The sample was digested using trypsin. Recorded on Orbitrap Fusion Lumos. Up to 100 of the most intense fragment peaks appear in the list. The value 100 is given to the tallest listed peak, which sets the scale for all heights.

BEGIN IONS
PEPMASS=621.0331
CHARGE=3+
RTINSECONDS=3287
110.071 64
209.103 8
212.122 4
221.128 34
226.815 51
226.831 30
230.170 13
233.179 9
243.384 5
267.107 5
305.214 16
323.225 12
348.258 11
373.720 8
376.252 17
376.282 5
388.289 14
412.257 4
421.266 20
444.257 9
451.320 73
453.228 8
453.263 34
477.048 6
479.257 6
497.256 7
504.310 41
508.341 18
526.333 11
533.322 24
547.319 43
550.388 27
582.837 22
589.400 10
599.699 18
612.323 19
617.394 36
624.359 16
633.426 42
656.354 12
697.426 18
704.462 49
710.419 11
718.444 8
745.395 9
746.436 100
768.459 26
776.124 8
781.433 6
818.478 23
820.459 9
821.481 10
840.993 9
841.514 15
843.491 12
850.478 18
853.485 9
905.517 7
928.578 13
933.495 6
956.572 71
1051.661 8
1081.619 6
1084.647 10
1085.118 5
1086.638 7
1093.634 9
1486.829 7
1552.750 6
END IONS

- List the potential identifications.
  [+304.2071]-AQIEPLHAM[+15.9949]VK[+304.2071]
Confidence: 99%
Close rivals: none

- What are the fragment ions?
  [(110.071, "immonium H"), (209.103, "HA internal"), (305.214, "whole tag"), (348.258, "a1"), (376.252, "b1"), (421.266, "y5-CH4SO++"), (451.320, "y1"), (453.263, "y5++"), (504.310, "b2"), (547.319, "b7++"), (550.388, "y2"), (582.837, "b8++"), (589.400, "a3"), (599.699, "precursor-CH4SO+++"), (617.394, "b3"), (633.426, "y3-CH4SO"), (656.354, "b9++"), (697.426, "y3"), (704.462, "y4-CH4SO"), (718.444, "a4"), (746.436, "b4"), (768.459, "y4"), (843.491, "b5"), (905.517, "y5"), (928.578, "a6"), (956.572, "b6"), (1051.661, "y7-CH4SO"), (1093.634, "b7")]

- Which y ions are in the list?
  y1, y2, y3, y4 and y5.

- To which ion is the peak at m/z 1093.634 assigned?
  At m/z 1093.634 the ion is b7, which denotes the first 7 residues (AQIEPLH), charge 1+.

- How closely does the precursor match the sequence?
  Using the theoretical m/z of 621.0336, one obtains an error of -0.7 ppm.

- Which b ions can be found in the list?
  b1, b2, b3, b4, b5, b6, b7, b8 and b9.